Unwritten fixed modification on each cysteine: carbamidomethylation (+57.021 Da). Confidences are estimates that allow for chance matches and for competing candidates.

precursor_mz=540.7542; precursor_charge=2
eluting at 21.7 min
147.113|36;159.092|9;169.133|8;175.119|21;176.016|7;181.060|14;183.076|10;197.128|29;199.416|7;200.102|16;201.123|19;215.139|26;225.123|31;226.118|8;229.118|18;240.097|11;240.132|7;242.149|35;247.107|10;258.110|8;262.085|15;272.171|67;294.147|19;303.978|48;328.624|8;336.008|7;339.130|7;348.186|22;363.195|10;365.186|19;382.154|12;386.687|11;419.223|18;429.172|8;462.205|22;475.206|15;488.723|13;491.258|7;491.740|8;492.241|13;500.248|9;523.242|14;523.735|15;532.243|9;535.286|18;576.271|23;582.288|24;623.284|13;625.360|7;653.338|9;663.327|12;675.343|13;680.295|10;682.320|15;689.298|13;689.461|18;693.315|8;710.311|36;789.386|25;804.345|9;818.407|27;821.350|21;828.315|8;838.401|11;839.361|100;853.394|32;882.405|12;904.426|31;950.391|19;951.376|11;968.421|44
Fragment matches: y_1+ 175.119; y_3+ 363.195; y_4+ 492.241; y_5+ 623.284; y_6+ 710.311; y_7+ 839.361; b_2+ 242.149; y_4-NH3+ 475.206; y_7-H2O+ 821.350; y_8-NH3+ 950.391; b_2-NH3+ 225.123; precursor-NH3++ 532.243
Hits:
- LQESMETSR, 99%
Formula: C42H73N13O18S | Precursor mass error: +2.0 ppm | Matched intensity: 25% | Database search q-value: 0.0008 | Protein match: Double-strand-break repair protein rad21 homolog (RAD21, Q3SWX9) | Neutral mass: 1079.494 Da | Stretches of unproven order: L1-Q2, T7-S8

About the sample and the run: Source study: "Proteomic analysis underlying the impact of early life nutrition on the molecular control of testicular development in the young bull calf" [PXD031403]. Sample origin: Bos taurus. Experimental condition: material: testes parenchyma. Peptides were produced with trypsin as the protease. MS2 spectra: HCD, acquired on Q Exactive.